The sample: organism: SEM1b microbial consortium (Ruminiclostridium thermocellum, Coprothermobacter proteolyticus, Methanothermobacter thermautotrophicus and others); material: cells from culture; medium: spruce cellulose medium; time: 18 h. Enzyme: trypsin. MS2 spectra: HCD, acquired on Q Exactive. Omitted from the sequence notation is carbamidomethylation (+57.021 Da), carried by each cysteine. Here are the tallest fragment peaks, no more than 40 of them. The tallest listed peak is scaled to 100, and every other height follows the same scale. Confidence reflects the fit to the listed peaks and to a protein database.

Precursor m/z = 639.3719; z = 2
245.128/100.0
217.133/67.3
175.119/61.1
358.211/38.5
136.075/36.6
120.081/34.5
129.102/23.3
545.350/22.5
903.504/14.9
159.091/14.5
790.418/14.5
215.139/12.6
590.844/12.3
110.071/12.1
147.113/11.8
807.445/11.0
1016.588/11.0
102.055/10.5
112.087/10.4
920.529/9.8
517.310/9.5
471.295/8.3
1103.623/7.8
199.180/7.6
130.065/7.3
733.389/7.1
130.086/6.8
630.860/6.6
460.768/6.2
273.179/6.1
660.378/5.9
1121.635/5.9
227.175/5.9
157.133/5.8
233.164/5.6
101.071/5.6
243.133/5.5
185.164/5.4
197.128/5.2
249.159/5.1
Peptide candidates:
1. PFIIFDTLRR: 99%
Modifications: none | Theoretical neutral mass: 1276.7292 Da | Explained intensity: 75% | From protein: Cysteine--tRNA ligase (cysS, A3DH43) | Protein positions: 42-51 | Species: Acetivibrio thermocellus
Matched peaks: y1 175.12; y4 545.35; y5 660.38; y6 807.45; y7 920.53; y7++ 460.77; y8++ 517.31; y9++ 590.84; b2 245.13; b3 358.21; b4 471.30; b6 733.39; b9 1103.62; y6-NH3 790.42; y7-NH3 903.50; y8-NH3 1016.59; a2 217.13; p-NH3++ 630.86; internal TL-H2O 197.13; internal II-CO 199.18; internal TL 215.14; internal II 227.18; imm(R-NH3) 112.09; imm(F) 120.08